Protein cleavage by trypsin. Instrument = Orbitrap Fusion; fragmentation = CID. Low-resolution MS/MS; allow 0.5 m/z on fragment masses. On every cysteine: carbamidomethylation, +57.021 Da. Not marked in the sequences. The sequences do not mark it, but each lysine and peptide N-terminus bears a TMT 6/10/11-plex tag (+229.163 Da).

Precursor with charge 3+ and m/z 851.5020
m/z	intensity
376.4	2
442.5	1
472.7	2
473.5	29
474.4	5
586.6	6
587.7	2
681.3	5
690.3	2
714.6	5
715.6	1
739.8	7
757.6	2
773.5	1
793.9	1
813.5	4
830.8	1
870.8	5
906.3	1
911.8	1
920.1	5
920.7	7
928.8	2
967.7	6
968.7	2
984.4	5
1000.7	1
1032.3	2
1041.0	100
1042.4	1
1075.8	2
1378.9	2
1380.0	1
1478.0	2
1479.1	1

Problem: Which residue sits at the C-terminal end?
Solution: Lysine, i.e. K.

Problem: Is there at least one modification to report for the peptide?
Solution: No.

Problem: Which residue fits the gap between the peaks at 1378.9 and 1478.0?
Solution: Here the gap is 99.1, a match for valine (V) with its residue mass of 99.1.

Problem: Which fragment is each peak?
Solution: 376.4 = y1, 442.5 = b2, 473.5 = y2, 474.4 = y2 iso1, 586.6 = y3, 587.7 = y3 iso1, 714.6 = y4, 715.6 = y4 iso1, 739.8 = b12²⁺, 757.6 = b5, 870.8 = b14²⁺, 920.1 = b15²⁺, 967.7 = b7, 968.7 = b7 iso1, 984.4 = b16²⁺, 1041.0 = b17²⁺, 1075.8 = y7, 1378.9 = b11, 1380.0 = b11 iso1, 1478.0 = b12, 1479.1 = b12 iso1

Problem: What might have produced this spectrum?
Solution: LVNNSPLPQSVVFDVQIPK
Confidence: 99%
Not ruled out: none found